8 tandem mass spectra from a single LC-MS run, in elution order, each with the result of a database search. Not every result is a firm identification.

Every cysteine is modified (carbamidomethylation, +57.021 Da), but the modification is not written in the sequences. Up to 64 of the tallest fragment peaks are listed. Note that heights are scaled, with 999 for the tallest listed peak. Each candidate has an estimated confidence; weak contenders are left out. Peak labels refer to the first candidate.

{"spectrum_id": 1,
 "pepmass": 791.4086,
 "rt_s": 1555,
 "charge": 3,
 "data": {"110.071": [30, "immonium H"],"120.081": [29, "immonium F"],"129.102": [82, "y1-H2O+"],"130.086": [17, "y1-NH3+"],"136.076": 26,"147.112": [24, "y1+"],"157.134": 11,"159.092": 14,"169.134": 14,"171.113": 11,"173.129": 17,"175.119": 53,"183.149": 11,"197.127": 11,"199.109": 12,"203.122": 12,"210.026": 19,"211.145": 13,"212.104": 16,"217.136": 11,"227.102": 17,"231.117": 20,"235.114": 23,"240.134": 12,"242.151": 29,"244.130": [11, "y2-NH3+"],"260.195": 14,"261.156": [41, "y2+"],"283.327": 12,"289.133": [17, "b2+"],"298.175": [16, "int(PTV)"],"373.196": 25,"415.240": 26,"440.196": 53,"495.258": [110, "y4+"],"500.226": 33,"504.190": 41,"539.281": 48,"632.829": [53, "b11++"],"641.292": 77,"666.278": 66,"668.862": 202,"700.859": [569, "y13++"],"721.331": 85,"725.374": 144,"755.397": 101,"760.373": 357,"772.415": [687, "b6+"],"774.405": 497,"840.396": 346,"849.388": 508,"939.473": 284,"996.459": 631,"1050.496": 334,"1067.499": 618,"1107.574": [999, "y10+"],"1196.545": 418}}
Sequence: KCQELLAQGVHPTVISDSFNK selected as M+1 [0.80] or another sequence or form [0.20]
Neutral mass: 2371.204 Da (M+1 peak)

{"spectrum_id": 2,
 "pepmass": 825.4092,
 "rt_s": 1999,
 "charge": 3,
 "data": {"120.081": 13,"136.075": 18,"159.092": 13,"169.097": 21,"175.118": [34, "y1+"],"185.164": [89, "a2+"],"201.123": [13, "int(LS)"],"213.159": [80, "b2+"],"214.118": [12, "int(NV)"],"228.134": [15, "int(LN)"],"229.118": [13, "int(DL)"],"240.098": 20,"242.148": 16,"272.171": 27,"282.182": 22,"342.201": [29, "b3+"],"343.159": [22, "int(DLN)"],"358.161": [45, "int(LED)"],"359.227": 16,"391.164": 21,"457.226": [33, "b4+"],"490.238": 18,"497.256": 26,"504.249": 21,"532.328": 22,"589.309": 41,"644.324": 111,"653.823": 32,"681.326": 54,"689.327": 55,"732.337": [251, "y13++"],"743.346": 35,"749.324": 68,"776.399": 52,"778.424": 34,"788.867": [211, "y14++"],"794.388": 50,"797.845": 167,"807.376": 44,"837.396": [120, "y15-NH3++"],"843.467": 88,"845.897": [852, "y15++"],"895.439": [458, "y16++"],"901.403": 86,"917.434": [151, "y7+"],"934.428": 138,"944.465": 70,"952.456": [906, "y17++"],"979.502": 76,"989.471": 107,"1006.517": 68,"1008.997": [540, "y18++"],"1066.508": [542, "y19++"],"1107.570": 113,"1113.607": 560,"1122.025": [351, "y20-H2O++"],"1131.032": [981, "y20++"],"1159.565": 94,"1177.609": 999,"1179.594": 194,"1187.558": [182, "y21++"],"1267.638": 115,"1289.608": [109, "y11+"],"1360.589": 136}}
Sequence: VLEDLNVNLSSGLSDEEAEQRR selected as M+1 [0.99]
PTMs: none; Formula: C101H169N31O41; Backbone bonds with an ion: 12 of 21; Neutral mass: 2473.206 Da (M+1 peak)

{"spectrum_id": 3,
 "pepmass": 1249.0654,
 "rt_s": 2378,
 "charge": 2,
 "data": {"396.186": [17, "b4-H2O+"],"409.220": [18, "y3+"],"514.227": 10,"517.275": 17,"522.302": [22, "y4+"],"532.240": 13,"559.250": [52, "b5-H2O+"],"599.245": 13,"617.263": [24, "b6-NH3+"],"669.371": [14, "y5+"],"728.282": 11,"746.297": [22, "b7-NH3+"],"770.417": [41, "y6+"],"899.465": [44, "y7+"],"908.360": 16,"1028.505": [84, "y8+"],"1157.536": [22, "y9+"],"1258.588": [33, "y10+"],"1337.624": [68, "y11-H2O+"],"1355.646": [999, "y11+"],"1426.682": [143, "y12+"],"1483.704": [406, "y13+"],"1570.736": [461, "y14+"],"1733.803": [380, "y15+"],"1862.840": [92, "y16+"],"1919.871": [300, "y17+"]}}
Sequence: ELGNYGEYSGAPTEEETFLYAR selected as M+1 [0.99]
PTMs: none; Formula: C111H158N26O40; Backbone bonds with an ion: 15 of 21; Neutral mass: 2496.116 Da (M+1 peak)

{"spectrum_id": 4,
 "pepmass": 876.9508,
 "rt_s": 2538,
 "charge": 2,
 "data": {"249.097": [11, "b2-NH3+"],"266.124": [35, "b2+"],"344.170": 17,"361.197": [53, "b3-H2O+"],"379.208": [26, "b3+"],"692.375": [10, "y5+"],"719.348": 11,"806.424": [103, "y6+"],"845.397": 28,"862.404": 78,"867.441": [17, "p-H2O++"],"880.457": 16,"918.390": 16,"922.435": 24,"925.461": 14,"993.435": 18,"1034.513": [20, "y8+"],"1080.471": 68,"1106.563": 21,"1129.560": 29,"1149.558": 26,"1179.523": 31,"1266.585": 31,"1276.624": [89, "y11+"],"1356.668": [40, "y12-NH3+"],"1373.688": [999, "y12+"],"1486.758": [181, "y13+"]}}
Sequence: HQIPGNALDNWAFLR selected as M+1 [0.90]
PTMs: none; Formula: C80H118N24O21; Backbone bonds with an ion: 6 of 14; Neutral mass: 1751.887 Da (M+1 peak)

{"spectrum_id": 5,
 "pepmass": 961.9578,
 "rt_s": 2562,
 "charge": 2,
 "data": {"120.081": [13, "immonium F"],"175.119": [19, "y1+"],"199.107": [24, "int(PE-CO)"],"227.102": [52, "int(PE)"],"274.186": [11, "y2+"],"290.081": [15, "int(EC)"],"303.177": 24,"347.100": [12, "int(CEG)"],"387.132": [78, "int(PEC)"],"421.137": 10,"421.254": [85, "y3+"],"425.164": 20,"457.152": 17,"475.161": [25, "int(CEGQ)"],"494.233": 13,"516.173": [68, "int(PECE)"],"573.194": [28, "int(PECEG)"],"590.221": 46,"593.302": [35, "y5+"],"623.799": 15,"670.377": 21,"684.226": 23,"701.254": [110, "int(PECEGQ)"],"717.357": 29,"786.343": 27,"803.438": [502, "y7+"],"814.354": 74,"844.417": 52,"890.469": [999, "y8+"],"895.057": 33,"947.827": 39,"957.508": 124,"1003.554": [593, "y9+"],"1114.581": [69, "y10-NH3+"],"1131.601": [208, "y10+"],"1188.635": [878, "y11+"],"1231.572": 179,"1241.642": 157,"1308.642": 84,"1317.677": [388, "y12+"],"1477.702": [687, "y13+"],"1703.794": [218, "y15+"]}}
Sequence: FAPECEGQISPLGDFVR selected as M+1 [0.99]
PTMs: only the fixed ones; Formula: C85H128N22O27S; Backbone bonds with an ion: 12 of 16; Neutral mass: 1921.901 Da (M+1 peak)

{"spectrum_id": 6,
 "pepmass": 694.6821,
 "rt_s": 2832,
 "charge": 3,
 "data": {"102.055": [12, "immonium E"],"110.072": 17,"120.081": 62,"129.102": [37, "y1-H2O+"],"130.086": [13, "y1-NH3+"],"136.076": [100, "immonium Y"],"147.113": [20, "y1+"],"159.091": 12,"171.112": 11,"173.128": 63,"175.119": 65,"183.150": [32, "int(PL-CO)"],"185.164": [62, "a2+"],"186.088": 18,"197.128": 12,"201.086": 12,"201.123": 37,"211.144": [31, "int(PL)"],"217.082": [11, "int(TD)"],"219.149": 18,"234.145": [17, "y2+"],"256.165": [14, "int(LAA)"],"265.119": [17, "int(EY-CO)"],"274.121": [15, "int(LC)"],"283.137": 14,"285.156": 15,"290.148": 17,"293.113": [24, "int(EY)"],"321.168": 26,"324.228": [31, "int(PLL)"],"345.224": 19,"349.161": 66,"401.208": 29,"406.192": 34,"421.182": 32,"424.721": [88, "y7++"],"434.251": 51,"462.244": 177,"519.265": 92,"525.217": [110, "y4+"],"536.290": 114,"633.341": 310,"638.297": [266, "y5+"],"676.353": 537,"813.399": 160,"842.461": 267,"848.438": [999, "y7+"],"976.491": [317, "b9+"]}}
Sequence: VLAATDLEYEGAPLLCMSK selected as M+1 [0.90]
PTMs: only the fixed ones; Formula: C91H149N21O30S2; Backbone bonds with an ion: 6 of 18; Neutral mass: 2081.024 Da (M+1 peak)

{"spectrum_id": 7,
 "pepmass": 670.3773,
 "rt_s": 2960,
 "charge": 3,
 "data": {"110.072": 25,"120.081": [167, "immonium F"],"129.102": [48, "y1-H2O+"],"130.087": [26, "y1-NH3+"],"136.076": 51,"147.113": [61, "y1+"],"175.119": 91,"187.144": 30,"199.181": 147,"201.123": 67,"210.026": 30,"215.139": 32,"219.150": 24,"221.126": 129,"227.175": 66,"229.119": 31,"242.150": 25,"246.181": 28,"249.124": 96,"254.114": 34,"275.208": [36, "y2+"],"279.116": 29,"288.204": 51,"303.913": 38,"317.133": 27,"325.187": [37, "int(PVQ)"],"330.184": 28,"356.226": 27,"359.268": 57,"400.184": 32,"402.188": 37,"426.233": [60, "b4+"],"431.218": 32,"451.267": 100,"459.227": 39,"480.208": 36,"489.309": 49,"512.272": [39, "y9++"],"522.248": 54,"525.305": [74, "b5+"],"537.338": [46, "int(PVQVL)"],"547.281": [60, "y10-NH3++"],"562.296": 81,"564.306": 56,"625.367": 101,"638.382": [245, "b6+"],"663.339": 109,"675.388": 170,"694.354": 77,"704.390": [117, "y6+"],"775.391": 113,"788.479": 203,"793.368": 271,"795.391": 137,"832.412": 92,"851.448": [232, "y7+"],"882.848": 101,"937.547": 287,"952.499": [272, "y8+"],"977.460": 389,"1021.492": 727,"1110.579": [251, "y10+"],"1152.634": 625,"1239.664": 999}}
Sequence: TPVQVLLFSATFNDTVKK selected as M+1 [0.98]
PTMs: none; Formula: C93H150N22O27; Backbone bonds with an ion: 10 of 17; Neutral mass: 2008.110 Da (M+1 peak)

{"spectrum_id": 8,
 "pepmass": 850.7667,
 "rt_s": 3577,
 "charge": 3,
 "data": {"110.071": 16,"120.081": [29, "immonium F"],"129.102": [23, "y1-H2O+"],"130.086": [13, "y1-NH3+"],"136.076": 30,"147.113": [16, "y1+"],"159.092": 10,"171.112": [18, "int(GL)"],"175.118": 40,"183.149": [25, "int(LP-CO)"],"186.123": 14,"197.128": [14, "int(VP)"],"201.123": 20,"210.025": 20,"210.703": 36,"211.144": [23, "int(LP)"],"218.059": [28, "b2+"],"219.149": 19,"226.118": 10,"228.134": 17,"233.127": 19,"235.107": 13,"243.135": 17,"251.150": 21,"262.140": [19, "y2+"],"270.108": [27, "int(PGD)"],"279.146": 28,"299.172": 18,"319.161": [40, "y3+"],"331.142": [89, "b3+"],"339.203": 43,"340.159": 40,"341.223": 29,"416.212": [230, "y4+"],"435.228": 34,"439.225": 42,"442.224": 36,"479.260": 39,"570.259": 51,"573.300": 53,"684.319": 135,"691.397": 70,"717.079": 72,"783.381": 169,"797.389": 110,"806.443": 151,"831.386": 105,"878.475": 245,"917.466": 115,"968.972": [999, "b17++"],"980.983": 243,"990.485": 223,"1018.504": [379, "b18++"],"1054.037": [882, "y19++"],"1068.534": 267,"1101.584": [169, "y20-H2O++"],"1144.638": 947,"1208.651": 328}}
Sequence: CGLLFGLPIVLDTDREDVVPGDK with a sodium ion in place of a proton (+21.982 Da) (unlocalised) [0.40] or another sequence or form [0.60]
Neutral mass: 2549.278 Da

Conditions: The sample material stems from Polytomella sp. SAG 198.80. Sample conditions: strain: SAG 198.80; material: cells; medium: HBP medium with butyrate (1 gC/L); time: exponential growth phase. The sample was digested using trypsin. Run on Q Exactive HF.